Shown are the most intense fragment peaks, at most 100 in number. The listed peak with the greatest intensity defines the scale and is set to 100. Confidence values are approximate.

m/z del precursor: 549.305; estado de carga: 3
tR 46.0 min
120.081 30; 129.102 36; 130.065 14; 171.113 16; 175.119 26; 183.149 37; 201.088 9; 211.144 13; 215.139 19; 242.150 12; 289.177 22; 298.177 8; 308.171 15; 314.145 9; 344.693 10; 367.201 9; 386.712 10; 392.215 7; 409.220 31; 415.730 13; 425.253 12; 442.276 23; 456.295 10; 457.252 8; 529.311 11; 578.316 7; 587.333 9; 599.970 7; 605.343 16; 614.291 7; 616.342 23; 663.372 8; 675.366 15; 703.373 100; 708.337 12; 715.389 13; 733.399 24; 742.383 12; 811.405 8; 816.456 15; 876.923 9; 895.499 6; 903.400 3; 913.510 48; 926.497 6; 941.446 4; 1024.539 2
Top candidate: GLHTPVQPLSSSPGLR
Probability: 0.99
Formula: C72H120N22O22
Calculated monoisotopic mass: 1644.8948 Da
Intensity explained: 62%
Cleavages seen: 11 of 15
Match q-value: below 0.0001
Residues the ladder does not order: G1-L2, P5-V6, P13-L15
What each peak is: 171.113 b2+; 175.119 y1+; 183.149 internal PL-CO; 211.144 internal PL; 298.177 internal TPV; 308.171 b3+; 367.201 b7++; 409.220 b4+; 415.730 b8++; 425.253 y4-NH3+; 442.276 y4+; 529.311 y5+; 587.333 b6-H2O+; 605.343 b6+; 616.342 y6+; 703.373 y7+; 715.389 b7-H2O+; 733.399 b7+; 816.456 y8+; 895.499 y9-H2O+; 913.510 y9+; 1024.539 y10-NH3+

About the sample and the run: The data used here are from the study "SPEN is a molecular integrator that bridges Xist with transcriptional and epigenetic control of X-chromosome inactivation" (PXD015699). Sample: Mus musculus. Sample details: material: nuclear extract; extract: GFP-trap immunoprecipitate. The peptides come from proteins digested with trypsin. Fragment spectra were generated by HCD and measured on Q Exactive HF-X.